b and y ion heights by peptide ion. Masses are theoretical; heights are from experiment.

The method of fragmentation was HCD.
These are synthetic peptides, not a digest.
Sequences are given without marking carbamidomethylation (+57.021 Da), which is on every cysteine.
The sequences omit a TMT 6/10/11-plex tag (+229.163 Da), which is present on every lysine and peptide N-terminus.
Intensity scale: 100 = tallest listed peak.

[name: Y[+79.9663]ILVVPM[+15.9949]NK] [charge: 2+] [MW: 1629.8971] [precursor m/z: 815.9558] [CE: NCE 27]
m/z	intensidad %	asignación
897.5048	100	b(5)
734.4068	95	y(4)
798.4364	44	b(4)
833.4752	30	y(5)
699.3680	18	b(3)
473.1999	13	b(1)
586.2839	10	b(2)
376.2757	9	y(1)
932.5436	9	y(6)
1045.6277	6	y(7)
1158.7118	6	y(8)
490.3187	4	y(2)
637.3541	2	y(3)
//

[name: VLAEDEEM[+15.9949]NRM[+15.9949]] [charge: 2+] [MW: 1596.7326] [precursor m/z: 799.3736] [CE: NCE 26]
m/z	intensidad %	asignación
757.4293	100	b(5)
329.2386	46	b(1)
841.3179	43	y(6)
1269.5085	36	y(10)
716.8506	35	b(10)++
442.3227	31	b(2)
1015.5145	29	b(7)
886.4719	26	b(6)
642.4024	23	b(4)
1156.4246	23	y(9)
513.3598	18	b(3)
956.3448	16	y(7)
1085.3875	11	y(8)
1162.5499	11	b(8)
712.2753	10	y(5)
583.2327	8	y(4)
1276.5929	5	b(9)
//

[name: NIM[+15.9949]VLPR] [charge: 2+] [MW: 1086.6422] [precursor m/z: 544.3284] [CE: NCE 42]
m/z	intensidad %	asignación
344.2131	100	b(1)
457.2972	89	b(2)
175.1190	63	y(1)
272.1717	61	y(2)
604.3326	40	b(3)
703.4010	23	b(4)
385.2558	16	y(3)
816.4851	4	b(5)
//

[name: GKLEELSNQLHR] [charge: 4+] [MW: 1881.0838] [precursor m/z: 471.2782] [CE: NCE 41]
m/z	intensidad %	asignación
508.3130	100	b(5)++
443.7917	63	b(4)++
175.1190	38	y(1)
312.1779	23	y(2)
379.2704	23	b(3)++
425.2619	20	y(3)
564.8551	15	b(6)++
608.3711	13	b(7)++
322.7284	10	b(2)++
754.3954	9	y(6)
665.3926	8	b(8)++
553.3205	7	y(4)
667.3634	7	y(5)
156.5926	4	y(2)++
287.1917	2	b(1)
//

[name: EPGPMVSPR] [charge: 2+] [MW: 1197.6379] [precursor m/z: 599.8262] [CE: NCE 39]
m/z	intensidad %	asignación
840.4487	100	b(6)
359.2128	97	b(1)
175.1190	27	y(1)
741.3802	21	b(5)
513.2870	19	b(3)
272.1717	14	y(2)
743.3868	8	y(7)
927.4807	8	b(7)
456.2656	6	b(2)
686.3654	6	y(6)
420.7234	5	y(8)++
343.6863	4	y(6)++
458.2722	4	y(4)
589.3126	2	y(5)
//

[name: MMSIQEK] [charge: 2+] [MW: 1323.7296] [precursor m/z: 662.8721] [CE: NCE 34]
m/z	intensidad %	asignación
376.2757	100	y(1)
361.2107	98	b(1)
633.3769	73	y(3)
964.5335	73	y(6)
579.2832	71	b(3)
833.4930	67	y(5)
492.2512	65	b(2)
820.4258	64	b(5)
505.3183	62	y(2)
692.3672	59	b(4)
949.4684	47	b(6)
746.4610	35	y(4)
//

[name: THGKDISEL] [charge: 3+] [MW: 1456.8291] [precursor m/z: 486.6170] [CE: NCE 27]
m/z	intensidad %	asignación
555.8372	100	b(6)++
663.8745	91	b(8)++
499.2952	82	b(5)++
599.3532	68	b(7)++
132.1019	26	y(1)
348.1765	15	y(3)
441.7817	15	b(4)++
468.2768	9	b(2)
234.6420	6	b(2)++
261.1445	6	y(2)
263.1528	3	b(3)++
564.3165	3	y(8)++
//

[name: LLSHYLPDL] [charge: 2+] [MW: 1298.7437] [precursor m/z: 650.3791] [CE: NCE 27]
m/z	intensidad %	asignación
344.1816	100	y(3)
956.5767	50	b(6)
422.2499	40	b(5)++
478.7920	34	b(6)++
843.4926	15	b(5)
340.7183	14	b(4)++
584.8318	13	b(8)++
457.2657	10	y(4)
680.4293	10	b(4)
247.1288	3	y(2)
527.3184	3	b(7)++
543.3704	2	b(3)
456.3383	1	b(2)
//

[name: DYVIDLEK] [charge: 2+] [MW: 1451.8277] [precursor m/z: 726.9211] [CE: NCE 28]
m/z	intensidad %	asignación
618.4024	100	y(3)
345.1971	70	b(1)
376.2757	61	y(1)
607.3289	57	b(3)
835.4399	55	b(5)
508.2605	38	b(2)
733.4293	29	y(4)
846.5134	24	y(5)
505.3183	22	y(2)
720.4130	22	b(4)
1108.6451	11	y(7)
945.5818	10	y(6)
1077.5665	10	b(7)
948.5240	8	b(6)
//

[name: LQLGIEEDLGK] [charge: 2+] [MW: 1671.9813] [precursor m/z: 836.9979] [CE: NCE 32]
m/z	intensidad %	asignación
546.3813	100	y(3)
471.3128	86	b(2)
343.2543	71	b(1)
1089.5989	71	y(8)
1127.6146	71	b(8)
584.3969	57	b(3)
433.2972	43	y(2)
919.4934	43	y(6)
1202.6830	43	y(9)
376.2757	29	y(1)
641.4184	29	b(4)
661.4082	29	y(4)
754.5024	29	b(5)
790.4508	29	y(5)
883.5450	29	b(6)
1330.7416	29	y(10)
1012.5876	14	b(7)
//

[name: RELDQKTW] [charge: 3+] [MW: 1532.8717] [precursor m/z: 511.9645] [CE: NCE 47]
m/z	intensidad %	asignación
372.2161	100	b(4)++
743.4249	45	b(4)
205.0972	24	y(1)
258.1606	24	b(2)++
871.4835	20	b(5)
193.6393	17	b(1)++
386.2713	15	b(1)
306.1448	14	y(2)
663.4027	11	y(3)
436.2454	10	b(5)++
515.3139	10	b(2)
628.3979	9	b(3)
791.4613	7	y(4)
314.7026	6	b(3)++
//